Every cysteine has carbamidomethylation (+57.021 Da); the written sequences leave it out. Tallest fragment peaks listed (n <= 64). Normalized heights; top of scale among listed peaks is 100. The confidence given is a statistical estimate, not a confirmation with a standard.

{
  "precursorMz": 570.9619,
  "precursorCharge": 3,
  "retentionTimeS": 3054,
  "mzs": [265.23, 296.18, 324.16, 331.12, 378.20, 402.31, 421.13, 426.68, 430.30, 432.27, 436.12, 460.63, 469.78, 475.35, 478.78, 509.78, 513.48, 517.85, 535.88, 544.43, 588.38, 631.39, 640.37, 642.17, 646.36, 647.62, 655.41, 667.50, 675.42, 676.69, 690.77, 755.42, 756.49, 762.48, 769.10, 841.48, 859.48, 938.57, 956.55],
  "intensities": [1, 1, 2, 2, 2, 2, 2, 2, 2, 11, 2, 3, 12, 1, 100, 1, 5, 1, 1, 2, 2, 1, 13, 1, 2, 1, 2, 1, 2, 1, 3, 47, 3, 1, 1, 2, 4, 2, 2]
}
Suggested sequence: RFQPPEPPSSWAGVR
Posterior probability: 0.99
PTMs: none
Elemental formula: C78H115N23O21
Theoretical neutral mass: 1709.8638 Da
Precursor error: +0.0 ppm
Share of listed intensity explained: 81%
Backbone bonds with an ion: 5 of 14
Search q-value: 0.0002
Observed mass: 1709.864 Da
Residues the ladder does not order: R1-Q3, P4-E6, P8-W11, G13-R15
Peak assignments: 331.12 -> y3 | 859.48 -> y8 | 956.55 -> y9 | 478.78 -> y9++ | 640.37 -> y12++ | 432.27 -> b3 | 755.42 -> b6 | 655.41 -> b11++ | 690.77 -> b12++ | 469.78 -> y9-H2O++ | 756.49 -> b6 M+1

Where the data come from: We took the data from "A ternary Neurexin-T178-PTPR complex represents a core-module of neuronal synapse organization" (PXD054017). The study's record names Mus musculus and Rattus norvegicus. Conditions of this sample: material: brain membrane fraction; treatment: affinity purification with anti-GBRA1; method: Orbitrap Elite, CID top10. Digest: trypsin. The fragment scans are low resolution (about ±0.5 m/z).